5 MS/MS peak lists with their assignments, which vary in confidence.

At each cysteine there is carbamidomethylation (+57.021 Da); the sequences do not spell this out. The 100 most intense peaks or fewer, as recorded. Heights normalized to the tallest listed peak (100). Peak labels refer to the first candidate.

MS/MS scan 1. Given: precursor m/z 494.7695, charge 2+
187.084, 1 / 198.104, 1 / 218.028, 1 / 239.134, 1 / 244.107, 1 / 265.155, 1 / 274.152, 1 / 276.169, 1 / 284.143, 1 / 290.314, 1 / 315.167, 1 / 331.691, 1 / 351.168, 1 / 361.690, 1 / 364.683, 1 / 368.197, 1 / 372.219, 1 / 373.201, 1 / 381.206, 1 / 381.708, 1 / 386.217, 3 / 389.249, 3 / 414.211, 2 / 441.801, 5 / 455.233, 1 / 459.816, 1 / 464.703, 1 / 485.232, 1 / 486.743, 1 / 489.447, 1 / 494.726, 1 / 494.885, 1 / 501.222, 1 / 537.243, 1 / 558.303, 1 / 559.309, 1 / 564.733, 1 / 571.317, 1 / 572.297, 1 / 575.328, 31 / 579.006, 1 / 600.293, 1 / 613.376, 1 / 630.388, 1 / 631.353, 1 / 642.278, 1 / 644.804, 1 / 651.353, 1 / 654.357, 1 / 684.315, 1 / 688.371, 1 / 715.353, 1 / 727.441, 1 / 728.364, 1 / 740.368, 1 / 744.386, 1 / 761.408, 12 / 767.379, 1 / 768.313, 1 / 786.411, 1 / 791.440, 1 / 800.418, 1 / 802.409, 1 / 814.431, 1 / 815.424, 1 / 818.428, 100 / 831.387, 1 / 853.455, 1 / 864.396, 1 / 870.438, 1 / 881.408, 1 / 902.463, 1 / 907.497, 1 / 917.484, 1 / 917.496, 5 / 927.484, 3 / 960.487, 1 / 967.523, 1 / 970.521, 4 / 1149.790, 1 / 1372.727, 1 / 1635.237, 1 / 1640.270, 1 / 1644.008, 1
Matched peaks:
mz,ion
389.249,y2
575.328,y3
761.408,y4
381.206,y4^2
818.428,y5
917.496,y6
414.211,b4
600.293,b5
372.219,y2-17
558.303,y3-17
744.386,y4-17
386.217,a4
572.297,a5
244.107,GW internal
Peptide candidates:
1. AVGWWK[hydroxyisobutyryl]R (90%)
Explained intensity: 80%

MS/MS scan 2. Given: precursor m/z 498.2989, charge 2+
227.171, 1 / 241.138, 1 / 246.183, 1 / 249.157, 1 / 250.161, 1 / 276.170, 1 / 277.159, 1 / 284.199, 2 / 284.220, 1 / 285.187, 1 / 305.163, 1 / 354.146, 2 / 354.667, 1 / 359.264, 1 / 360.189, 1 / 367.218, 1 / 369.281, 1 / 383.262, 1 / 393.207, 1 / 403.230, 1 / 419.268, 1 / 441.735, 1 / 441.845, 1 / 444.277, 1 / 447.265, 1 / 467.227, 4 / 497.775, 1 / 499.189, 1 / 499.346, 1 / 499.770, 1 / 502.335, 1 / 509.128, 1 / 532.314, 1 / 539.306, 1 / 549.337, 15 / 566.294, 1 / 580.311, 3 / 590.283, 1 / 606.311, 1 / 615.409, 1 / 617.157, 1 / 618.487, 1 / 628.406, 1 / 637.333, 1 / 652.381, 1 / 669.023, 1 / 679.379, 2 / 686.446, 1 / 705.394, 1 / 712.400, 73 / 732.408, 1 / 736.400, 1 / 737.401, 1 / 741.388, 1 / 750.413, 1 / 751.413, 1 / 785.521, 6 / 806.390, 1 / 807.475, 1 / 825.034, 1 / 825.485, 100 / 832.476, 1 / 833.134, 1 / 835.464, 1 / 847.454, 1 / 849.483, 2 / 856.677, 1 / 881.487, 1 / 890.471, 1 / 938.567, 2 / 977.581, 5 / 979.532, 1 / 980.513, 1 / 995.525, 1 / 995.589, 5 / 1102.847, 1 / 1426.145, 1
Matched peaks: none
Peptide candidates: not identified

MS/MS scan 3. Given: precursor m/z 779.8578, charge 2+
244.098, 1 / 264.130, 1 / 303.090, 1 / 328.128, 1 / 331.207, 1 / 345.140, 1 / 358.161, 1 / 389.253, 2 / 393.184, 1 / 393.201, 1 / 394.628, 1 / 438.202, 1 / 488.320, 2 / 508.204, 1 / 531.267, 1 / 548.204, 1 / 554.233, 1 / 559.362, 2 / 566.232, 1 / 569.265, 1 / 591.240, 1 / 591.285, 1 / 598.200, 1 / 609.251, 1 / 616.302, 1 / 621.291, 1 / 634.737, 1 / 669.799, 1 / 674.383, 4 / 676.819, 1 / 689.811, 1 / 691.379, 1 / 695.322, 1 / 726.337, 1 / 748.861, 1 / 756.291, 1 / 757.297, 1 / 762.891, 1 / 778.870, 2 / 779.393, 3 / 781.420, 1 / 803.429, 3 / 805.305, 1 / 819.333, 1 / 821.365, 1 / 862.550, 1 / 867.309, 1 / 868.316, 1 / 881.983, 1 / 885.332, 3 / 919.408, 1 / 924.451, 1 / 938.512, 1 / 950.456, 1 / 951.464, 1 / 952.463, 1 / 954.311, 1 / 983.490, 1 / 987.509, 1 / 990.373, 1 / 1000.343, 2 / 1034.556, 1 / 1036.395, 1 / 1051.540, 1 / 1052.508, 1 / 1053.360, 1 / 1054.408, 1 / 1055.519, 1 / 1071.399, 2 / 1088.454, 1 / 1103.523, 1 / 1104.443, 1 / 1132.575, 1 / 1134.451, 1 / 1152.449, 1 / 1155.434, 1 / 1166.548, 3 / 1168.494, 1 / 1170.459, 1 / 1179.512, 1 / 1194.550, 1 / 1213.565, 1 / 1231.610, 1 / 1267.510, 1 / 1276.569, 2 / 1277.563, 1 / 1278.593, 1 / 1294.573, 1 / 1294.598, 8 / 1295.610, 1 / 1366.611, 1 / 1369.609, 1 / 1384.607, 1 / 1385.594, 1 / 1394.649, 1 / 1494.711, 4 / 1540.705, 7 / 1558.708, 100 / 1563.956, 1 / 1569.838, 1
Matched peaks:
mz,ion
389.253,y2
488.320,y3
559.362,y4
674.383,y5
803.429,y6
950.456,y7
1166.548,y9
1294.598,y10
393.184,b3
508.204,b4
609.251,b5
756.291,b6
885.332,b7
1000.343,b8
1071.399,b9
1170.459,b10
1384.607,b11
987.509,y8-64
1276.569,y10-18
689.811,y11-17^2
591.240,b5-18
867.309,b7-18
868.316,b7-17
1152.449,b10-18
1366.611,b11-18
1558.708,precursor
345.140,TQD internal
951.464,y7 isotope
1277.563,y10-18 isotope
1295.610,y10 isotope
Peptide candidates:
1. YTQDTM[Oxidation]EDAVK[hydroxyisobutyryl]R (90%)
Explained intensity: 77%

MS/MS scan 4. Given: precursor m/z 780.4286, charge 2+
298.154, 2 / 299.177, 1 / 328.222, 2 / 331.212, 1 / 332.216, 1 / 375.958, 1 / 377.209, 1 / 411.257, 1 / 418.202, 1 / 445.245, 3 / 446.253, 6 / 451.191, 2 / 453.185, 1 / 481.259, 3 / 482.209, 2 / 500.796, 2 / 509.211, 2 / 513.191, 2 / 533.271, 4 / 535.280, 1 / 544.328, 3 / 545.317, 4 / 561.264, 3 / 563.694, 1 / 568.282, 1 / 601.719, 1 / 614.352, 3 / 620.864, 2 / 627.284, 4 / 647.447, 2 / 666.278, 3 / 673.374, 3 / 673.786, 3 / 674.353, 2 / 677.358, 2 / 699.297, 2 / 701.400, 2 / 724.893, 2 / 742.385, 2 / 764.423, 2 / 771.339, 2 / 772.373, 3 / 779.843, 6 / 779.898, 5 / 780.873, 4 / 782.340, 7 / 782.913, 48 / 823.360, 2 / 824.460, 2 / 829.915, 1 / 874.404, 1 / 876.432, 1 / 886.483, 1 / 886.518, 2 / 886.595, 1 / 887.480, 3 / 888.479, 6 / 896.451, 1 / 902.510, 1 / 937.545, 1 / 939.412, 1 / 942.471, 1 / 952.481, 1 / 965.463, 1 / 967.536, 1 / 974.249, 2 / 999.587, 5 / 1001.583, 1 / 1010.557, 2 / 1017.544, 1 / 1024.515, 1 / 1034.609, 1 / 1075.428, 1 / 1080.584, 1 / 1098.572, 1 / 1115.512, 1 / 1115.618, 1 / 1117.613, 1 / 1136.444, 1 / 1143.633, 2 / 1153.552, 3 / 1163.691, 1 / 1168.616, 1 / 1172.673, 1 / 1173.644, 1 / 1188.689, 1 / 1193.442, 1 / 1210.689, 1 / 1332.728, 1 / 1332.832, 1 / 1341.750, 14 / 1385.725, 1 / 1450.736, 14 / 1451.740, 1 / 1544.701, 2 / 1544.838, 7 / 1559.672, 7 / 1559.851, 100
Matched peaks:
mz,ion
331.212,y3
445.245,y5
544.328,y6
886.518,y8
999.587,y9
614.352,y11^2
1341.750,y12
561.264,b5
674.353,b6
888.479,b7
1115.618,b9
1385.725,b13
1210.689,y11-17
1098.572,b9-17
533.271,a5
1559.851,precursor
Peptide candidates:
1. AFNDLLK[hydroxyisobutyryl]QVGGVGR (40%)

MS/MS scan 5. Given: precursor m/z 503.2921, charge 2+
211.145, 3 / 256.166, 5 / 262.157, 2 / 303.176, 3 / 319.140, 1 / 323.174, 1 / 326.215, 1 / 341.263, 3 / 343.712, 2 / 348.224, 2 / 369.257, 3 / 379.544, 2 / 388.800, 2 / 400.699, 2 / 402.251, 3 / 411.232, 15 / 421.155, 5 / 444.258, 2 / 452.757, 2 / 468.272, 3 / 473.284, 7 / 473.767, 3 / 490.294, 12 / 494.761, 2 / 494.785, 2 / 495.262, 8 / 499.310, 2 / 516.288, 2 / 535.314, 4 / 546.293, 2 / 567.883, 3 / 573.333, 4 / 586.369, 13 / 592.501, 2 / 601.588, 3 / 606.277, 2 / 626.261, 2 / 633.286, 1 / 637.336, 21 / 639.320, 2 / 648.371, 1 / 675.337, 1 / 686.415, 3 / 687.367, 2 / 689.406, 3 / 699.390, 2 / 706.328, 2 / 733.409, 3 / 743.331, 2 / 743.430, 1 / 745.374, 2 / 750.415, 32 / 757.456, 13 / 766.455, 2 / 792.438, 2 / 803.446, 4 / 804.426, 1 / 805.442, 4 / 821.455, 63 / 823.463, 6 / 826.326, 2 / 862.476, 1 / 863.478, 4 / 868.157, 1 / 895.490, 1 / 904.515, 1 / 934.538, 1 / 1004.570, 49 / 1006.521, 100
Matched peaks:
mz,ion
490.294,y3
637.336,y4
750.415,y5
821.455,y6
411.232,y6^2
934.538,y7
256.166,b3
369.257,b4
516.288,b5
573.333,y4-64
757.456,y6-64
803.446,y6-18
804.426,y6-17
494.785,precursor-17^2
546.293,ALM[Oxidation]K[hydroxyisobutyryl] internal
Peptide candidates:
1. ALALM[Oxidation]K[hydroxyisobutyryl]TR (85%)
Explained intensity: 39%

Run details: This sample is of Mus musculus origin. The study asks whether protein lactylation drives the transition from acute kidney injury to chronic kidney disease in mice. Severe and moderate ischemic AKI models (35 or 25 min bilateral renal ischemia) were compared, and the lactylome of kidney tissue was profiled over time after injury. The peptides come from proteins digested with trypsin. The experiment used timsTOF Pro as its mass spectrometer. Charge deconvolution was applied to those fragments whose charge was readable.